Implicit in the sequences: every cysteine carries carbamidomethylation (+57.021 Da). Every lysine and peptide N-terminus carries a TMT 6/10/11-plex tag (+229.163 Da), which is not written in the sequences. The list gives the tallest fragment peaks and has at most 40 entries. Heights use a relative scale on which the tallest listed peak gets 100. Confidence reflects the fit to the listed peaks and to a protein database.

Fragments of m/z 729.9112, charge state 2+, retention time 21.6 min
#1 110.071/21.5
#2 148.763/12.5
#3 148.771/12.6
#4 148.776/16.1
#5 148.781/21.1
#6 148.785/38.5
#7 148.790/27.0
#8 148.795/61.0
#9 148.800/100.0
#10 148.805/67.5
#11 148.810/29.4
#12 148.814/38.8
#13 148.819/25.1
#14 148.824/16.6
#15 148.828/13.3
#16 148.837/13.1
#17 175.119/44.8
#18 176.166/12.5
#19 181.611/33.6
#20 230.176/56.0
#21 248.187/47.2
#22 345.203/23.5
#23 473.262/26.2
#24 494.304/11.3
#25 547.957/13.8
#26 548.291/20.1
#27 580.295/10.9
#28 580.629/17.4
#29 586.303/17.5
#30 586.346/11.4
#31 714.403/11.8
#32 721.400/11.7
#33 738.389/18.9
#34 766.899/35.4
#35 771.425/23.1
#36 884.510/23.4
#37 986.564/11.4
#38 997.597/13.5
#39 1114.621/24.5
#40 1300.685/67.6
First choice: DQLQGILASER 99%
PTMs: only the fixed ones
Molecular formula: C59[13C]4H108N17[15N]O21
Intensity explained: 20%
Order not shown by the fragments: A8-E10
Fragment annotation:
175.12: y1
345.20: b1
473.26: b2
586.35: b3
714.40: b4
721.40: prec-NH3^2
771.43: b5
884.51: b6
986.56: y9
997.60: b7
1114.62: y10

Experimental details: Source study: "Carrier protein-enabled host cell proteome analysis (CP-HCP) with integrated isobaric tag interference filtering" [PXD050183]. Organism of origin: Escherichia coli. The study tests how a high-abundance recombinant protein (BSA) interferes with quantification of E. coli host cell proteins in TMT-multiplexed carrier-proteome experiments. It compares MS2 and MS3 (SPS with real-time search) acquisition methods and introduces an interference detection channel to flag co-isolation and co-fragmentation. The peptides come from proteins digested with trypsin. The mass spectrometer used was Orbitrap Fusion, with HCD as the fragmentation method.